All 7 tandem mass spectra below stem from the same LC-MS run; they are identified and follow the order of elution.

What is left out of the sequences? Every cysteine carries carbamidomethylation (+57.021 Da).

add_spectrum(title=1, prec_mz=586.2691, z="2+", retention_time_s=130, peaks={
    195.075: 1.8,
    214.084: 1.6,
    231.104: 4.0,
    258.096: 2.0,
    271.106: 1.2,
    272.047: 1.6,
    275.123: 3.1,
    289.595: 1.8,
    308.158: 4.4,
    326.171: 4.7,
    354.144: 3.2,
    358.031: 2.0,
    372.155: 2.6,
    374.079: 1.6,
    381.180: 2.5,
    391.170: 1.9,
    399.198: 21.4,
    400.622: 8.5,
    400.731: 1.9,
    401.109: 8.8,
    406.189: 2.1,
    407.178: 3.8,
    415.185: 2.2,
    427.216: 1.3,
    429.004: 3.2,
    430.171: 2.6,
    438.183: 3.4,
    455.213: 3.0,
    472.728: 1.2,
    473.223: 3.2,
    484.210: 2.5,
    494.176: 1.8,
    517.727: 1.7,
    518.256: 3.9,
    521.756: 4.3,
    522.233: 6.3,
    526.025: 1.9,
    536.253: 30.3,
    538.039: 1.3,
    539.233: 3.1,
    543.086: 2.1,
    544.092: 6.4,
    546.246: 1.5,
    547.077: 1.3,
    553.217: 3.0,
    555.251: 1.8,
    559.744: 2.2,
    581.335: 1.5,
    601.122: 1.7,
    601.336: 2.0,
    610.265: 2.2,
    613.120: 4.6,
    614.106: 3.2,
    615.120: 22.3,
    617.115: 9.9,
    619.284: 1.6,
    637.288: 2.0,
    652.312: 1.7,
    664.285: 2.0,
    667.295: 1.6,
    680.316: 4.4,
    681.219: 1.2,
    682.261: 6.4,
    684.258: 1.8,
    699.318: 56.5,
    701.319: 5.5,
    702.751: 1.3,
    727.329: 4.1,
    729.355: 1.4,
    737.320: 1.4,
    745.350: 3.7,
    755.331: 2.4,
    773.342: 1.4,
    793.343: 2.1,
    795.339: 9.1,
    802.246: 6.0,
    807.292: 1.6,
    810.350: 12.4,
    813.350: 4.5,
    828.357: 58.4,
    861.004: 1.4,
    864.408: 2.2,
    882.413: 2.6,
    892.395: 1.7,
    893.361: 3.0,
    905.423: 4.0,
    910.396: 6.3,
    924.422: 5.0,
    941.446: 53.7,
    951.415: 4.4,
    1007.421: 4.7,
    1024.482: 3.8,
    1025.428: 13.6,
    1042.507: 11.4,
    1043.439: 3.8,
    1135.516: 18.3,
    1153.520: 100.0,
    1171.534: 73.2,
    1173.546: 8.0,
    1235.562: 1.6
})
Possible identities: {"ETLEYHHDK": "99%"}
Precursor error: -5.9 ppm; Matched intensity: 52%
Ions assigned: 275.12 = int(HH), 326.17 = b3-H2O, 399.20 = y3, 430.17 = int(EYH), 438.18 = int(YHH), 455.21 = b4-H2O, 473.22 = b4, 521.76 = y8++, 536.25 = y4, 553.22 = int(YHHD), 699.32 = y5, 745.35 = a6, 755.33 = b6-H2O, 773.34 = b6, 810.35 = y6-H2O, 828.36 = y6, 882.41 = a7, 892.40 = b7-H2O, 910.40 = b7, 924.42 = y7-NH3, 941.45 = y7, 1007.42 = b8-H2O, 1024.48 = y8-H2O, 1025.43 = b8, 1042.51 = y8, 1171.53 = prec

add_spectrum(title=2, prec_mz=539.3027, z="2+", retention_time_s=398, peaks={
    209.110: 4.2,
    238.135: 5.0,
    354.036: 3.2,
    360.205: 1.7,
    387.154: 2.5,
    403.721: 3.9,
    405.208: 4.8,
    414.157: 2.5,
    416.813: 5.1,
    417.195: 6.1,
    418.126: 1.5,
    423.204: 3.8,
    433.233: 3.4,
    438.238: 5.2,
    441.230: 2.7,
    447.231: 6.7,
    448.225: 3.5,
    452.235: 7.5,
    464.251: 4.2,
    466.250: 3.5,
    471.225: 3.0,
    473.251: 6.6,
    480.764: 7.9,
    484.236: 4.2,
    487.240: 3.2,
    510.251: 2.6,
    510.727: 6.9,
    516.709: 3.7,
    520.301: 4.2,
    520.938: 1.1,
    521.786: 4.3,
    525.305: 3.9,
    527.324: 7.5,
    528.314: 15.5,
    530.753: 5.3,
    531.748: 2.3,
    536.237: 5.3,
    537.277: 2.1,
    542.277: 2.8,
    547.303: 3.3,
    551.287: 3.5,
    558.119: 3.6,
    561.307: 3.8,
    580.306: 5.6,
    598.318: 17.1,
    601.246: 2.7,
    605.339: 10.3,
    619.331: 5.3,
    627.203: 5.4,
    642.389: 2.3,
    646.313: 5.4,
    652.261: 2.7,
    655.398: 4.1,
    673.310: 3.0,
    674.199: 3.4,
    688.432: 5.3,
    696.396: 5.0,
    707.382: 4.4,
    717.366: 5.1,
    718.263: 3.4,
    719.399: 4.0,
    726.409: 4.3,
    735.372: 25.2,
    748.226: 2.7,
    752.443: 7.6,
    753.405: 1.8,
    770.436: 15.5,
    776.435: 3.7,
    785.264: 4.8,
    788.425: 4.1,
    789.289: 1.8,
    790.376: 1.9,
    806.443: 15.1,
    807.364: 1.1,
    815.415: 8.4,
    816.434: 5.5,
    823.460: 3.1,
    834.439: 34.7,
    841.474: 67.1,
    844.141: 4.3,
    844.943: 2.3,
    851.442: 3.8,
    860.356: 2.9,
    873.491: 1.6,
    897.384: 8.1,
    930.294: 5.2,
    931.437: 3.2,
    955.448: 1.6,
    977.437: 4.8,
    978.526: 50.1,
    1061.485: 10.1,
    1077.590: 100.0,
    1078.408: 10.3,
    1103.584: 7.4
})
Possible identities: {"VHADKPSVPK": "99%"}
Precursor error: -6.5 ppm; Matched intensity: 51%
Ions assigned: 423.20 = b4, 466.25 = b9++, 480.76 = y9-H2O++, 527.32 = y5, 551.29 = b5, 655.40 = y6, 707.38 = a7, 717.37 = b7-H2O, 735.37 = b7, 753.41 = y7-NH3, 770.44 = y7, 806.44 = a8, 816.43 = b8-H2O, 823.46 = y8-H2O, 834.44 = b8, 841.47 = y8, 978.53 = y9, 1077.59 = prec

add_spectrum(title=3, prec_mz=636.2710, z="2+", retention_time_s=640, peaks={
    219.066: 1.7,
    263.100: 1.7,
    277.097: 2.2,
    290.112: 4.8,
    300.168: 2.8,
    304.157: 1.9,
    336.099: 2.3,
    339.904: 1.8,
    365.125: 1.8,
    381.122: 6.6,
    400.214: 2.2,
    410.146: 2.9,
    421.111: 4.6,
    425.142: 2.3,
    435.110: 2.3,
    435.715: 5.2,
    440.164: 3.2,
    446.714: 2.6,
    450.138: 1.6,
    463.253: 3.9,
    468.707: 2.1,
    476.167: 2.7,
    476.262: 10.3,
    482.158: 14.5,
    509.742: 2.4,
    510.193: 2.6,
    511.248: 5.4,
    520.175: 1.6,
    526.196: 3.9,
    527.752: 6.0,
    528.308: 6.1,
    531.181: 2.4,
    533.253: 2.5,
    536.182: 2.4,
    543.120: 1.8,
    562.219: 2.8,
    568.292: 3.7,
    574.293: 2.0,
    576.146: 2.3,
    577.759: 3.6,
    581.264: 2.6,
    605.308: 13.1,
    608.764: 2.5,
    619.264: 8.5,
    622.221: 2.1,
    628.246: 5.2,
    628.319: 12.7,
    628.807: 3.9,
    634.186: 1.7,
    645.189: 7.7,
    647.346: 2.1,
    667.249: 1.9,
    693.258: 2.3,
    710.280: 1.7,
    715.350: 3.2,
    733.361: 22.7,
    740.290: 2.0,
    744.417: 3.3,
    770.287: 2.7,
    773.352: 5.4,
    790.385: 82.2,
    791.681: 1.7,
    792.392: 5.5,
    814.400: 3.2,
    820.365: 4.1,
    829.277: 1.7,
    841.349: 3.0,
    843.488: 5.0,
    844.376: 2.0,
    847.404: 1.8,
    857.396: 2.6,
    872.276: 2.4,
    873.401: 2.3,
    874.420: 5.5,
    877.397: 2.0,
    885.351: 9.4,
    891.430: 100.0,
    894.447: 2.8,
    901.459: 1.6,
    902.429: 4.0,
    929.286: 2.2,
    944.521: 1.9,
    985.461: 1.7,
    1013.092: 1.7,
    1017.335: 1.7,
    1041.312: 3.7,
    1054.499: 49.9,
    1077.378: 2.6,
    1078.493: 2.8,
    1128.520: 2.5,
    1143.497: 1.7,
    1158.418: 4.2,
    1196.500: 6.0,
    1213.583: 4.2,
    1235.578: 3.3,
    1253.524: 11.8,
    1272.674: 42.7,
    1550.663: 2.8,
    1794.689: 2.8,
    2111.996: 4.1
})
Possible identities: {"GCYTGQEMVAR": "90%"}
Precursor error: -12.6 ppm; Matched intensity: 49%
Ions assigned: 381.12 = b3, 476.26 = y4, 527.75 = y9++, 605.31 = y5, 667.25 = b6, 715.35 = y6-H2O, 733.36 = y6, 773.35 = y7-NH3, 790.39 = y7, 874.42 = y8-NH3, 891.43 = y8, 1054.50 = y9, 1196.50 = y10-H2O

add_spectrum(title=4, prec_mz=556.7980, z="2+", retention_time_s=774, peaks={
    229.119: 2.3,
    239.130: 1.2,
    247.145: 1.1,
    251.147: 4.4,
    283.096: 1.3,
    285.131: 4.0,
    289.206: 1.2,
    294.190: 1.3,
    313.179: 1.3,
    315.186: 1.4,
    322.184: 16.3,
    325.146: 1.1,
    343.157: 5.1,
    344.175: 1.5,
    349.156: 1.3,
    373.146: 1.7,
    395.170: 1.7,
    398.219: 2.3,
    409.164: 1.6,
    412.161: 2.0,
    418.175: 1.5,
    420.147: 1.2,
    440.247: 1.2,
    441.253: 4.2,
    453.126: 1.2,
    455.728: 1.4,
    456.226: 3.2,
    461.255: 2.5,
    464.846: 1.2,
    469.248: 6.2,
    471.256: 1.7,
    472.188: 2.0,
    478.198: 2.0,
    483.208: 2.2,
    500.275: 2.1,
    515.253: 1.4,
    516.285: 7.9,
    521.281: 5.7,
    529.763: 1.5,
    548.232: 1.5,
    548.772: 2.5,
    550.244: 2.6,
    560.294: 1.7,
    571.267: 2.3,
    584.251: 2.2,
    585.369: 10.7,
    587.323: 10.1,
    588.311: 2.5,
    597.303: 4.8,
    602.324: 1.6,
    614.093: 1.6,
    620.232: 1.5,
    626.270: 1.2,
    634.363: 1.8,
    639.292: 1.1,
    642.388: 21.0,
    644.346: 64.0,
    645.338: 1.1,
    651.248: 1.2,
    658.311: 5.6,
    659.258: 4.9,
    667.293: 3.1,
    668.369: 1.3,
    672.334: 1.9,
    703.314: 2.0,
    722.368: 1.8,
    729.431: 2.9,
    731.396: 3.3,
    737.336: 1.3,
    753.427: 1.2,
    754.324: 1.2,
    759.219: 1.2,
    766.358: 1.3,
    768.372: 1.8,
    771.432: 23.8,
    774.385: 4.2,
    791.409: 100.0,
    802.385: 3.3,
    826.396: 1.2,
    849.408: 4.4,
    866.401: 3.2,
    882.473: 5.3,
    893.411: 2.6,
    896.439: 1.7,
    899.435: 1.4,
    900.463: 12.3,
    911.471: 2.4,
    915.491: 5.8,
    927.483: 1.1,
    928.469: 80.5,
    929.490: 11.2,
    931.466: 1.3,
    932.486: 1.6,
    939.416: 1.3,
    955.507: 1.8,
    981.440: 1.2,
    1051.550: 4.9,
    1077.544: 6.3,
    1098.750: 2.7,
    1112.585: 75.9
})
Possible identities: {"ALHFGAGNIGR": "99%"}
Precursor error: -6.5 ppm; Matched intensity: 62%
Ions assigned: 251.15 = int(LH), 285.13 = int(HF), 294.19 = a3, 322.18 = b3, 441.25 = y4-H2O, 456.23 = y9-NH3++, 469.25 = b4, 516.29 = y5, 521.28 = y10++, 587.32 = y6, 597.30 = b6, 644.35 = y7, 768.37 = b8, 774.39 = y8-NH3, 791.41 = y8, 928.47 = y9, 1112.59 = prec

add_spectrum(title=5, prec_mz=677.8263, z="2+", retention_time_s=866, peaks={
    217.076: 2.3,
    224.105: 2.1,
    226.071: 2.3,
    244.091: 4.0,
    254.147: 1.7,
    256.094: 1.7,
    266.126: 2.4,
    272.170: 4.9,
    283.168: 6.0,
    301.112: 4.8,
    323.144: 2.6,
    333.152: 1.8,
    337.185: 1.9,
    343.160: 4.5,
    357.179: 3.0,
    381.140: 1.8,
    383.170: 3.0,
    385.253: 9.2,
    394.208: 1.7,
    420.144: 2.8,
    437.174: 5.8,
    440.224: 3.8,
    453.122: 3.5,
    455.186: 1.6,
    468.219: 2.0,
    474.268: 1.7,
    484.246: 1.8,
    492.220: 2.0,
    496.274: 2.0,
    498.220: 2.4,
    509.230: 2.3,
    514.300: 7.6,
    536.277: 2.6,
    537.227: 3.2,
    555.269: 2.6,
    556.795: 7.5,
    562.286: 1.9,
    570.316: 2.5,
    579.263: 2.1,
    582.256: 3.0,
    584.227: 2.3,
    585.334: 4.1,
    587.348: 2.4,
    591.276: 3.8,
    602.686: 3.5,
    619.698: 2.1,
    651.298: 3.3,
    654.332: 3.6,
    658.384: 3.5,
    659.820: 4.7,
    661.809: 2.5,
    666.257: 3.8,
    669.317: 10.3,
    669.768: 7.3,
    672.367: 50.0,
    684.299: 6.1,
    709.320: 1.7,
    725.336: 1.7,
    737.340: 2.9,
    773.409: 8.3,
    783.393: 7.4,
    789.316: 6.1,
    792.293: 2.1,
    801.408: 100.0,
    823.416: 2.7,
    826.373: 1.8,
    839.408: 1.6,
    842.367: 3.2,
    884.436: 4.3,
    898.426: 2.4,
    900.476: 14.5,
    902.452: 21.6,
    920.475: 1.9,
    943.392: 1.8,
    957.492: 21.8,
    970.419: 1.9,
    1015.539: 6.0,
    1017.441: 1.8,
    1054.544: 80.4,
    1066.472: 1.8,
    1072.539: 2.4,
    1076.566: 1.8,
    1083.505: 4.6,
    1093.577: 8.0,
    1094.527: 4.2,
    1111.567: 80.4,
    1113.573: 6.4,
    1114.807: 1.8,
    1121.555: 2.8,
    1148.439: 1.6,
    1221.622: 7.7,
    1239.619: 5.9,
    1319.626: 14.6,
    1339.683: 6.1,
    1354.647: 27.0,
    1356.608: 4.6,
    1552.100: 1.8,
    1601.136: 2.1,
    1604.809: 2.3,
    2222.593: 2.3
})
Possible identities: {"DQGPGVESAELPR": "99%"}
Precursor error: -10.6 ppm; Matched intensity: 65%
Ions assigned: 244.09 = b2, 254.15 = int(PGV), 272.17 = y2, 301.11 = b3, 381.14 = b4-NH3, 385.25 = y3, 437.17 = b5-H2O, 455.19 = b5, 514.30 = y4, 537.23 = b6-NH3, 585.33 = y5, 666.26 = b7-NH3, 669.32 = prec-NH3++, 672.37 = y6, 783.39 = y7-H2O, 801.41 = y7, 900.48 = y8, 957.49 = y9, 970.42 = b10, 1054.54 = y10, 1066.47 = b11-NH3, 1083.51 = b11, 1094.53 = y11-NH3, 1111.57 = y11, 1221.62 = y12-H2O, 1239.62 = y12, 1354.65 = prec

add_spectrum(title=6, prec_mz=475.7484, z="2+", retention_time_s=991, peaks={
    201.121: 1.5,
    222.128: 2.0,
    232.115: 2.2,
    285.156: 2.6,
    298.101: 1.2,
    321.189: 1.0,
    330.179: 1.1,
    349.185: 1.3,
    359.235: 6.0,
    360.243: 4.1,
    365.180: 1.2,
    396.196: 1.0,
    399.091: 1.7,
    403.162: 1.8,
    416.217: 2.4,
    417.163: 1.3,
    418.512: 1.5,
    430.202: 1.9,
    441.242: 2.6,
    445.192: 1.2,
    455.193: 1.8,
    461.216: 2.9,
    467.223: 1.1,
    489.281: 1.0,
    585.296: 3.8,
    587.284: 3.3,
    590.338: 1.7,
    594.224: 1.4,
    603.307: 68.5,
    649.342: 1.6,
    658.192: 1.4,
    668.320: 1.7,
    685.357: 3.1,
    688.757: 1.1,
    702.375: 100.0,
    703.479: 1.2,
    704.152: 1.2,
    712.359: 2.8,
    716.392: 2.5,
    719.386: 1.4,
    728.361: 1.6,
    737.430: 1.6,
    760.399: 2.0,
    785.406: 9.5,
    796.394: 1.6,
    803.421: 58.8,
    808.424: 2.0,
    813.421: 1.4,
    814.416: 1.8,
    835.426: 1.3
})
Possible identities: {"FTVEDAIR": "95%"}
Precursor error: -4.9 ppm; Matched intensity: 78%
Ions assigned: 330.18 = b3-H2O, 359.24 = y3, 445.19 = int(TVED), 585.30 = y5-H2O, 603.31 = y5, 685.36 = y6-NH3, 702.38 = y6, 785.41 = y7-H2O, 803.42 = y7

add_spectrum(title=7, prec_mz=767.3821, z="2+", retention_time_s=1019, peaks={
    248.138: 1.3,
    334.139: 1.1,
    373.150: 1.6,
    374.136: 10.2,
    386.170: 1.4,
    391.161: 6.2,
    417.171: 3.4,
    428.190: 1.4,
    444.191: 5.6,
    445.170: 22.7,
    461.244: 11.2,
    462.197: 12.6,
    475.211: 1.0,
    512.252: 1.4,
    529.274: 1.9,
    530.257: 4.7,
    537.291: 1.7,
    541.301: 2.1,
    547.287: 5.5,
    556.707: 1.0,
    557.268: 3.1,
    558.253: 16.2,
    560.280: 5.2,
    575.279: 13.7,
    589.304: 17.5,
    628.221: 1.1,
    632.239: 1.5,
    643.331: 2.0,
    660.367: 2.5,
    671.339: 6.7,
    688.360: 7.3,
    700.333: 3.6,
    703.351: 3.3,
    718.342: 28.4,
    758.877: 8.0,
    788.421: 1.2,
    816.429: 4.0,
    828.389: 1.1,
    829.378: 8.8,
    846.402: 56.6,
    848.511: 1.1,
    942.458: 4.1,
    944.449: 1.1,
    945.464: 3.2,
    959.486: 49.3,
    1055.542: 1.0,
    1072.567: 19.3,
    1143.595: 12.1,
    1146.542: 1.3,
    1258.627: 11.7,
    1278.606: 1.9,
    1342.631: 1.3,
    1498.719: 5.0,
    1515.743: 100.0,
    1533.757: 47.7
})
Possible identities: {"QFDALLQEQSAQR": "99%"}
Precursor error: -5.7 ppm; Matched intensity: 74%
Ions assigned: 248.14 = a2, 334.14 = int(FDA), 373.15 = b3-H2O, 374.14 = b3-NH3, 391.16 = b3, 444.19 = b4-H2O, 445.17 = b4-NH3, 461.24 = y4, 462.20 = b4, 547.29 = a5, 557.27 = b5-H2O, 558.25 = b5-NH3, 575.28 = b5, 589.30 = y5, 660.37 = a6, 671.34 = b6-NH3, 688.36 = b6, 700.33 = y6-H2O, 703.35 = y12++, 718.34 = y6, 758.88 = prec-NH3++, 788.42 = a7, 816.43 = b7, 828.39 = y7-H2O, 829.38 = y7-NH3, 846.40 = y7, 942.46 = y8-NH3, 945.46 = b8, 959.49 = y8, 1055.54 = y9-NH3, 1072.57 = y9, 1143.60 = y10, 1258.63 = y11, 1342.63 = b12-NH3, 1533.76 = prec

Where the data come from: Digestion of the proteins employed trypsin. Source instrument: timsTOF Pro.